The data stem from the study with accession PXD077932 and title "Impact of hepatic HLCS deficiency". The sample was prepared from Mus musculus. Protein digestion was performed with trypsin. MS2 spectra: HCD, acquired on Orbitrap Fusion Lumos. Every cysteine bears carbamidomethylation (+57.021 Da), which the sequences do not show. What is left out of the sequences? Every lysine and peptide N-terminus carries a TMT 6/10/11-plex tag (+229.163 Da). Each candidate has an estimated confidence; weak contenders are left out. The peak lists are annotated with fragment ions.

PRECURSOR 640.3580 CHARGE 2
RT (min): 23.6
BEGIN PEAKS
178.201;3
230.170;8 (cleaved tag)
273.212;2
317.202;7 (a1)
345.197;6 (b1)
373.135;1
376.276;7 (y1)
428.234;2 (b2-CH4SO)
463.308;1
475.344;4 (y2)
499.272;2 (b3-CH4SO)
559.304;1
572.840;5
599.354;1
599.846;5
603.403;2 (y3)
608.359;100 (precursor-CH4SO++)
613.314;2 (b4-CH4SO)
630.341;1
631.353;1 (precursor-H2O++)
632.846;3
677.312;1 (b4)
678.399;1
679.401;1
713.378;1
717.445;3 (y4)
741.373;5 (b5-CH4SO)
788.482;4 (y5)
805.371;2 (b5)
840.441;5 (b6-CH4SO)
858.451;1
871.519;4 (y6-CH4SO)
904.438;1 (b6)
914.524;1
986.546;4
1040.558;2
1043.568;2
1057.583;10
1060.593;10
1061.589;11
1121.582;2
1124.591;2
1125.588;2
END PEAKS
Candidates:
1) DM(ox)ANQVK: 99%
Mods: oxidation on M2 | Chemical formula: C48[13C]8H96N12[15N]2O17S | Calculated monoisotopic mass: 1278.7008 Da | Mass error: +0.5 ppm | Intensity explained: 69% | Backbone bonds with an ion: 6 of 6 | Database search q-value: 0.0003 | Protein match: Parkinson disease protein 7 homolog (Park7, Q99LX0) | Protein's organism: Mus musculus | Precursor neutral mass: 1278.701 Da